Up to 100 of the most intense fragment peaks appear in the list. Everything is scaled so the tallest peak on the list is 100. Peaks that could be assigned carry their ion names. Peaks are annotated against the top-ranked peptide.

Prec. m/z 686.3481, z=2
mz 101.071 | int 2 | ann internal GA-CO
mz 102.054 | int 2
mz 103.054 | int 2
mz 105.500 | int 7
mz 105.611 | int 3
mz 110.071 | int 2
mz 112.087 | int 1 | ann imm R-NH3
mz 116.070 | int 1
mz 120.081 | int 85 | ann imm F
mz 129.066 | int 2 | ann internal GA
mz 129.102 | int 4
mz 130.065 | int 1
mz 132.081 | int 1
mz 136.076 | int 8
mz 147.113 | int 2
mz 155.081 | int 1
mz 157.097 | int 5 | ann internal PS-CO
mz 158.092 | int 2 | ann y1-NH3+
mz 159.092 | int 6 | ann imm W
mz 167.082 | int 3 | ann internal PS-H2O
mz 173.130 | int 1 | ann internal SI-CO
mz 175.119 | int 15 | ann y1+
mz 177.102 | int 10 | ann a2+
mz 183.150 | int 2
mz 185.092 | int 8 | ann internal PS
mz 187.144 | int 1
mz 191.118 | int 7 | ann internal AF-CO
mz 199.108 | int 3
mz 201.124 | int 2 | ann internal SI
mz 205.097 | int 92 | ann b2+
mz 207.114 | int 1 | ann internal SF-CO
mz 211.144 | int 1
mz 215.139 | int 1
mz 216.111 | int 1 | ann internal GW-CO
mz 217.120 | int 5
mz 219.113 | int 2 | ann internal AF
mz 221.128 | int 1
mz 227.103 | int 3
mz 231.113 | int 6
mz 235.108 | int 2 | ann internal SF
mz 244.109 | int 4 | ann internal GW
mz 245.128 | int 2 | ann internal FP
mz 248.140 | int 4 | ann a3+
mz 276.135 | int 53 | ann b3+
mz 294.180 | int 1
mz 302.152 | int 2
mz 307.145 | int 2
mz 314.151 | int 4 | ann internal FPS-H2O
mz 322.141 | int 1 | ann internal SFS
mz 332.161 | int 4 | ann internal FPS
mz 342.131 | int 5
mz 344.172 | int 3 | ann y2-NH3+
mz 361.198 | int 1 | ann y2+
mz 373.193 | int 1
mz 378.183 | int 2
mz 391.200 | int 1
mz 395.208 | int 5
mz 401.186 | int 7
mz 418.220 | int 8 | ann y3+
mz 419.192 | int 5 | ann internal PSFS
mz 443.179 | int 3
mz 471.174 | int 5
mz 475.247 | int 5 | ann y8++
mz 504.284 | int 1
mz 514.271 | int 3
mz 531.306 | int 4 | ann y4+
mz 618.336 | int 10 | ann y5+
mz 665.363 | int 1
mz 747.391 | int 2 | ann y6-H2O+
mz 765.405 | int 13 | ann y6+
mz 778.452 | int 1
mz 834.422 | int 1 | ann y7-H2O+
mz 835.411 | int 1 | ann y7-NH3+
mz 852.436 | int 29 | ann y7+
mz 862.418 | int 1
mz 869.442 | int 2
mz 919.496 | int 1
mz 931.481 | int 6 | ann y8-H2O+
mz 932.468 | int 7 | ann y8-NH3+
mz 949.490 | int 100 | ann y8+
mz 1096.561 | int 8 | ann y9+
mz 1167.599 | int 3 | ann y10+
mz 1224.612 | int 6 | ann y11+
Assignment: FGAFPSFSIGWR
Confidence: 99%
Modifications: none
Chemical formula: C68H90N16O15
Calculated mass: 1370.6772 Da
Bond coverage: 11 of 11
Order not shown by the fragments: none

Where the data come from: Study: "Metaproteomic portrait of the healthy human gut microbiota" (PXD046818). The sample: organism: human gut metagenome; material: feces; clinical group: healthy. The digest was prepared with trypsin. The instrument was orbitrap, and the fragmentation method was HCD.